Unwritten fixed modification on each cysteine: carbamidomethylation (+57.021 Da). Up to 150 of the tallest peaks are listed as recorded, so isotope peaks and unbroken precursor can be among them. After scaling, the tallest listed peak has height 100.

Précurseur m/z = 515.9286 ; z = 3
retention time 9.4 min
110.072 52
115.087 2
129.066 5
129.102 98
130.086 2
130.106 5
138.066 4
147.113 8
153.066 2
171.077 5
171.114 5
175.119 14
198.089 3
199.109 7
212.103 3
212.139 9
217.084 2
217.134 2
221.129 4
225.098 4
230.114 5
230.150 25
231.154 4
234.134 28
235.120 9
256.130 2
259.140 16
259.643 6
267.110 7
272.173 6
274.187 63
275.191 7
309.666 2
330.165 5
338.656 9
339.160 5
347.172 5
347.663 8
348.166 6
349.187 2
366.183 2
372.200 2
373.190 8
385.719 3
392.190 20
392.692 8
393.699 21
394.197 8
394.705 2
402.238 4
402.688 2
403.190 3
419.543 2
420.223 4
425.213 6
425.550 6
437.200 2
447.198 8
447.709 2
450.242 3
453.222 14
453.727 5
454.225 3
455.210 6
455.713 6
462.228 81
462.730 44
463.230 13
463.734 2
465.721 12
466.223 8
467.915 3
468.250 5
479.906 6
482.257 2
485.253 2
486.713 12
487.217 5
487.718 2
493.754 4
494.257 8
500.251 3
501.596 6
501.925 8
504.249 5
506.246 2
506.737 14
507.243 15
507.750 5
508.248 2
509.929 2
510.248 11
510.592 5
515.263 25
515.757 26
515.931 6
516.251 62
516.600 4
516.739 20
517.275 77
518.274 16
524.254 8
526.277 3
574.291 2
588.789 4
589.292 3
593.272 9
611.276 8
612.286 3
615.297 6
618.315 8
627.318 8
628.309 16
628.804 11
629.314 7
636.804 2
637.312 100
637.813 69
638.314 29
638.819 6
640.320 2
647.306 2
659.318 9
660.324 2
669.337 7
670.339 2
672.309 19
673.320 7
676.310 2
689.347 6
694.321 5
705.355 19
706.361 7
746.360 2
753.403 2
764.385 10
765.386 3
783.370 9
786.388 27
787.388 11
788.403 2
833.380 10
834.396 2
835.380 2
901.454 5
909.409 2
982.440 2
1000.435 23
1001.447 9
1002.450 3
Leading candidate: (carb)-TKPFQHHTHDVR
Posterior probability: 99%
Modifications: carbamylation on the N-terminus
Monoisotopic mass: 1544.7597 Da
Mass error: +2.8 ppm
Matched intensity: 30%
Source protein: U3 small nucleolar RNA-associated protein 4 homolog (UTP4, Q969X6)
Protein positions: 280-291
Taxon: Homo sapiens
Observed mass: 1544.764 Da
Order not shown by the fragments: T1-K2, H9-D10
Fragment assignments:
mz,ion
175.119,y1
274.187,y2
526.277,y4
627.318,y5
764.385,y6
901.454,y7
588.789,y9++
637.312,y10++
425.213,y10+++
259.140,b4++
636.804,b10++
746.360,y6-H2O
506.246,y8-H2O++
506.737,y8-NH3++
256.130,b2-NH3
500.251,b4-NH3
628.309,b5-NH3
509.929,prec-H2O+++
510.248,prec-NH3+++
515.931,prec+++
373.190,int PFQ
647.306,int PFQHH
110.072,imm. H
259.643,b4++ isotope
275.191,y2 isotope
425.550,y10+++ isotope
507.243,y8-NH3++ isotope
589.292,y9++ isotope
629.314,b5-NH3 isotope
637.813,y10++ isotope
638.314,y10++ 2nd isotope
638.819,y10++ 3rd isotope
765.386,y6 isotope

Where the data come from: Organism of origin: Homo sapiens. Recorded for this sample: strain: U2OS; treatment: hydroxyurea; time: 24 h; extract: His10-SUMO-2 conjugate purification (denaturing). Digestion enzyme: trypsin. Ions fragmented via HCD.